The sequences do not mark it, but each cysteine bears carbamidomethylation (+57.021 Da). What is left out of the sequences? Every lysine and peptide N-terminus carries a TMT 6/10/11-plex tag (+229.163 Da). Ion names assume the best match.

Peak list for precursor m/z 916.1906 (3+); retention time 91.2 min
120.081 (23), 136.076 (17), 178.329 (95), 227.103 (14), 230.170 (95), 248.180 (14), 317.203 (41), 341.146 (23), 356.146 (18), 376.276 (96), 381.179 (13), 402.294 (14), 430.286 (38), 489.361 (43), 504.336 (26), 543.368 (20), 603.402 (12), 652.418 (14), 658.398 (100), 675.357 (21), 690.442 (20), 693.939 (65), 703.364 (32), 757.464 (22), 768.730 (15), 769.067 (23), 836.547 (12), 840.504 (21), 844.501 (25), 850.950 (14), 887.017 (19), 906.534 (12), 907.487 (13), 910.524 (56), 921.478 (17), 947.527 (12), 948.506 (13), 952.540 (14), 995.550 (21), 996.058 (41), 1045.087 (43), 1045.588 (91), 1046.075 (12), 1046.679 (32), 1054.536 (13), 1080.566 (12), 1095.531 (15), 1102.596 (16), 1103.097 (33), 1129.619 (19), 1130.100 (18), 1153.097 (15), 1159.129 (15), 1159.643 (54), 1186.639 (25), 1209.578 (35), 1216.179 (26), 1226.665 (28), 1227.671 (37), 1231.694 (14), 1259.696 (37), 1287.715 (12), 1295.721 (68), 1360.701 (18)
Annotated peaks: 376.276 (y1), 489.361 (y2), 836.547 (y5), 1046.679 (y7), 693.939 (y10²⁺), 995.550 (y16²⁺), 1045.087 (y17²⁺), 1102.596 (y18²⁺), 1159.129 (y19²⁺), 317.203 (b1), 430.286 (b2), 543.368 (b3), 658.398 (b4), 757.464 (b5), 844.501 (b6), 1360.701 (b11), 850.950 (b14²⁺), 1129.619 (b19²⁺), 402.294 (a2), 910.524 (p-NH3³⁺), 120.081 (immonium F), 230.170 (whole tag), 996.058 (y16²⁺ isotope), 1045.588 (y17²⁺ isotope), 1103.097 (y18²⁺ isotope)
Plausible peptides:
- SILDVSMGAQEPSRPLFSLIK (0.99)
Mods: only the fixed ones
Mass error: -0.2 ppm
Intensity explained: 52%
Protein match: Tumor necrosis factor alpha-induced protein 2 (TNFAIP2, Q03169)
Protein positions: 632-652
Observed mass: 2745.550 Da
Order not fixed by the main ion series: M7-E11, P12-R14, P15-L16, F17-L19

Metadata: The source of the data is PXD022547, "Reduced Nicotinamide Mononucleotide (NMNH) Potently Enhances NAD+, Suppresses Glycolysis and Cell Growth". Sample origin: Homo sapiens. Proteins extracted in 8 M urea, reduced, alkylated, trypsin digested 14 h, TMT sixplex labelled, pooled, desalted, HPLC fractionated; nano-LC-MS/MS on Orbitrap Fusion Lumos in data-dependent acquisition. Experimental condition: material: cultured cells. Enzyme: trypsin. For these measurements the instrument was Orbitrap Fusion Lumos and fragmentation was done by HCD.